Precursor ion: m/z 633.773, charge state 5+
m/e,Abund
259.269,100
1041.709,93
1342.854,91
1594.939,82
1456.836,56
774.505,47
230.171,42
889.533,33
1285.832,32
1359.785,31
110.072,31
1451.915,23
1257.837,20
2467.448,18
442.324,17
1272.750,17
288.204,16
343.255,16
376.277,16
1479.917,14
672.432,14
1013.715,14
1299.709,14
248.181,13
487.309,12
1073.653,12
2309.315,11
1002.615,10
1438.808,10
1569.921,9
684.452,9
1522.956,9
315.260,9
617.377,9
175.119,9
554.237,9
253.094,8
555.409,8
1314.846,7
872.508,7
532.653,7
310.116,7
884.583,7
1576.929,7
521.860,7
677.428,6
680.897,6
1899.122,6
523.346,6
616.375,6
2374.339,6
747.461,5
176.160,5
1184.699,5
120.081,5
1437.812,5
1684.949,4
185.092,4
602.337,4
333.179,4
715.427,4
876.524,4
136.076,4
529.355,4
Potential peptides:
1) [TMT6plex]-LVIEK[TMT6plex]PFGHDLPSAQALN[Deamidated]K[TMT6plex]EIR picked at isotope +1	strong
Modifications: a TMT 6/10/11-plex tag on the N-terminus, a TMT 6/10/11-plex tag on K5, deamidation on N18 and a TMT 6/10/11-plex tag on K19 | Elemental formula: C136[13C]12H242N33[15N]3O39 | Monoisotopic mass: 3162.8374 Da | Matched intensity: 72% | Bond coverage: 18 of 21 | From protein: Glucose-6-phosphate 1-dehydrogenase (zwf, P54547) | Protein's organism: Bacillus subtilis | Measured neutral mass: 3163.829 Da (M+1 peak)
Fragment matches:
ion	m/z
b5	1041.709
b8	1342.854
b10	1594.939
y11	1456.836
y4	774.505
cleaved tag	230.171
y5	889.533
b7	1285.832
y10	1359.785
imm H	110.072
a9	1451.915
a7	1257.837
b2	442.324
y9	1272.750
y2	288.204
b1	343.255
b9	1479.917
a5	1013.715
int. EK[TMT6plex]	487.309
y7	1073.653
y6	1002.615
y12	1569.921
b4	684.452
a1	315.260
y1	175.119
int. PFGHD	554.237
int. HD	253.094
b3	555.409
y5-NH3	872.508
int. GHD	310.116
b10-H2O	1576.929
imm F	120.081
y13	1684.949
int. PS	185.092
int. N[Deamidated]K[TMT6plex]E	602.337

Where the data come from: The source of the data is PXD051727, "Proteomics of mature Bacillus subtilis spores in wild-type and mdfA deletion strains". Biological source: Bacillus subtilis PY79. Experimental condition: strain: PY79; material: mature spores; extract: high pH reversed-phase peptide fraction; fraction: 6. The digestion used trypsin. These spectra were measured on Orbitrap Fusion.